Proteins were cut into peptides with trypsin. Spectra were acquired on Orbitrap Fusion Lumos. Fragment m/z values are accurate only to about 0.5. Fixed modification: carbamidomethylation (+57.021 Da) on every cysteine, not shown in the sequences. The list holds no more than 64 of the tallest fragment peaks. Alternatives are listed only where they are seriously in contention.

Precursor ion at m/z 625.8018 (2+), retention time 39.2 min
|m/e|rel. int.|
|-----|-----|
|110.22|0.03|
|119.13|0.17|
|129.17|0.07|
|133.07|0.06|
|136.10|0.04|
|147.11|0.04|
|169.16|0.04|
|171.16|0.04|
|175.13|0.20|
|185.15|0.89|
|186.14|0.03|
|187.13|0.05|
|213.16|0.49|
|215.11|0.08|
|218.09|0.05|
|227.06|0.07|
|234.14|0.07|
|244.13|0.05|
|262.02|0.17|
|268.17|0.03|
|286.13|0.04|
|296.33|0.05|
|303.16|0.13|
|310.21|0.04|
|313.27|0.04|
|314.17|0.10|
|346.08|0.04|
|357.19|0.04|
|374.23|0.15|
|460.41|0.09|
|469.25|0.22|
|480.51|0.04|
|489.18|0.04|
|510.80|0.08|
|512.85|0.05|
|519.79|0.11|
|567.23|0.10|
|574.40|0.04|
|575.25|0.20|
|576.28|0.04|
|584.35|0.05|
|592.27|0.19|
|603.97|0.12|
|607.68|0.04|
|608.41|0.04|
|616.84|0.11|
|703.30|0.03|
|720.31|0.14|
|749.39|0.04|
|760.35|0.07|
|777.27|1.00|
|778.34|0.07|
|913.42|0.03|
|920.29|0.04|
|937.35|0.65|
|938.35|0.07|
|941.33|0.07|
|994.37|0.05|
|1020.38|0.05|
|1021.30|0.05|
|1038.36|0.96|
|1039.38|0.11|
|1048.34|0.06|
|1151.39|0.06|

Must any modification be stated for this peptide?
Yes, dioxidation on W7.

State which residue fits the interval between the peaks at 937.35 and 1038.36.
The peaks are 101.01 apart, matching threonine (T) with residue mass 101.05.

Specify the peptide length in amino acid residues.
Residues: 10.

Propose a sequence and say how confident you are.
VLTCGQW(+31.99)AQR
Assignment confidence: 90%
Runners-up: -

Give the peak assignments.
y1+ (175.13); a2+ (185.15); b2+ (213.16); y2+ (303.16); b3+ (314.17); y3-NH3+ (357.19); y3+ (374.23); y7++ (469.25); y8-H2O++ (510.80); y8++ (519.79); y9-H2O++ (567.23); y4-NH3+ (575.25); y4+ (592.27); precursor-H2O++ (616.84); y5-NH3+ (703.30); y5+ (720.31); y6-NH3+ (760.35); y6+ (777.27); y6+ iso1 (778.34); y7+ (937.35); y7+ iso1 (938.35); y8-H2O+ (1020.38); y8-NH3+ (1021.30); y8+ (1038.36); y8+ iso1 (1039.38)

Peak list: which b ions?
b2 and b3.

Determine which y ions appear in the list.
y1, y2, y3, y4, y5, y6, y7 and y8.

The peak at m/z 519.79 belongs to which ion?
The ion y8++ accounts for m/z 519.79: the last 8 residues (TCGQWAQR), charge 2+.